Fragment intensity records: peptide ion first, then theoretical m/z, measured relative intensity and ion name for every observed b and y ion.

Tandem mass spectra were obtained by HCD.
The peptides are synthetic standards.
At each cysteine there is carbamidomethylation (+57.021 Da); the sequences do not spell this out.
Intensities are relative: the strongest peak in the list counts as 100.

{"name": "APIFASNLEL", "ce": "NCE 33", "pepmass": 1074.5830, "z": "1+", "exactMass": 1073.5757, "ions": [[1003.546, 1, "y9"], [943.488, 4, "b9"], [814.446, 18, "b8"], [793.409, 1, "y7"], [701.362, 20, "b7"], [646.341, 3, "y6"], [587.319, 12, "b6"], [575.304, 2, "y5"], [500.287, 39, "b5"], [429.250, 100, "b4"], [374.229, 2, "y3"], [282.181, 48, "b3"], [169.097, 35, "b2"]]}

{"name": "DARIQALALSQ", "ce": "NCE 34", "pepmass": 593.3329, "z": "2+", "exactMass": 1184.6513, "ions": [[1039.589, 15, "b10"], [952.557, 36, "b9"], [839.473, 66, "b8"], [768.436, 26, "b7"], [655.352, 19, "b6"], [602.351, 1, "y6"], [584.315, 9, "b5"], [531.314, 1, "y5"], [520.298, 2, "b10++"], [476.782, 1, "b9++"], [456.257, 2, "b4"], [420.240, 6, "b8++"], [418.230, 2, "y4"], [384.722, 7, "b7++"], [347.193, 6, "y3"], [343.172, 5, "b3"], [328.180, 6, "b6++"], [292.661, 1, "b5++"], [234.108, 100, "y2"], [187.071, 1, "b2"], [147.076, 69, "y1"]]}

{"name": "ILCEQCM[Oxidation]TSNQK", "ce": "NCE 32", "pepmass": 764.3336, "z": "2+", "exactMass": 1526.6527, "ions": [[1301.492, 98, "y10"], [1141.461, 88, "y9"], [1012.419, 100, "y8"], [884.360, 98, "y7"], [724.329, 50, "y6"], [651.250, 60, "y10++"], [577.294, 66, "y5"], [476.246, 92, "y4"], [387.206, 48, "b3"], [275.171, 37, "y2"], [227.175, 99, "b2"]]}

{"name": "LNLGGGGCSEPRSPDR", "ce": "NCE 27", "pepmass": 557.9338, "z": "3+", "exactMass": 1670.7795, "ions": [[779.855, 13, "y15++"], [729.335, 1, "b8"], [727.385, 2, "y6"], [722.833, 67, "y14++"], [666.292, 100, "y13++"], [637.781, 44, "y12++"], [630.332, 1, "y5"], [609.270, 11, "y11++"], [580.759, 4, "y10++"], [552.249, 10, "y9++"], [398.240, 1, "b4"], [364.196, 4, "y6++"], [341.218, 5, "b3"], [228.134, 35, "b2"], [175.119, 6, "y1"]]}

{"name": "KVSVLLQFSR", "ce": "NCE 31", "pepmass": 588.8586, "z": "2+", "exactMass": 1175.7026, "ions": [[1048.615, 30, "y9"], [949.547, 100, "y8"], [862.515, 11, "y7"], [763.446, 27, "y6"], [650.362, 20, "y5"], [640.439, 2, "b6"], [537.278, 9, "y4"], [527.355, 2, "b5"], [414.271, 4, "b4"], [409.219, 3, "y3"], [315.203, 2, "b3"], [262.151, 2, "y2"], [228.171, 8, "b2"], [175.119, 3, "y1"]]}

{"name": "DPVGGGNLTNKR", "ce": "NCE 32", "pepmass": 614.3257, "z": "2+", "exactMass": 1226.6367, "ions": [[1015.564, 17, "y10"], [916.496, 81, "y9"], [859.474, 22, "y8"], [556.812, 100, "y11++"], [518.305, 8, "y4"], [508.286, 11, "y10++"], [458.752, 30, "y9++"], [312.155, 13, "b3"], [213.087, 30, "b2"], [175.119, 21, "y1"]]}

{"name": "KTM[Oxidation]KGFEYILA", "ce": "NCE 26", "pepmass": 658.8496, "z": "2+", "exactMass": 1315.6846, "ions": [[1188.597, 3, "y10"], [1114.560, 40, "b9"], [1087.549, 2, "y9"], [1001.476, 18, "b8"], [940.514, 1, "y8"], [838.413, 10, "b7"], [709.370, 4, "b6"], [614.326, 41, "b10++"], [562.302, 1, "b5"], [557.784, 100, "b9++"], [544.278, 23, "y9++"], [505.280, 3, "b4"], [501.242, 27, "b8++"], [419.710, 2, "b7++"], [377.185, 3, "b3"], [316.223, 3, "y3"], [230.150, 1, "b2"], [203.139, 27, "y2"]]}

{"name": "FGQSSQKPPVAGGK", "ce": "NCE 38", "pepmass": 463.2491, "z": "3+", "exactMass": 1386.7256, "ions": [[1055.584, 5, "y11"], [968.552, 3, "y10"], [881.520, 2, "y9"], [753.462, 11, "y8"], [625.367, 100, "y7"], [620.836, 6, "y13++"], [528.314, 36, "y6"], [507.220, 1, "b5"], [484.780, 4, "y10++"], [431.261, 5, "y5"], [420.188, 4, "b4"], [377.235, 2, "y8++"], [333.156, 4, "b3"], [332.193, 27, "y4"], [313.187, 11, "y7++"], [264.661, 4, "y6++"], [261.156, 18, "y3"], [216.134, 2, "y5++"], [205.097, 11, "b2"], [204.134, 10, "y2"], [147.113, 17, "y1"]]}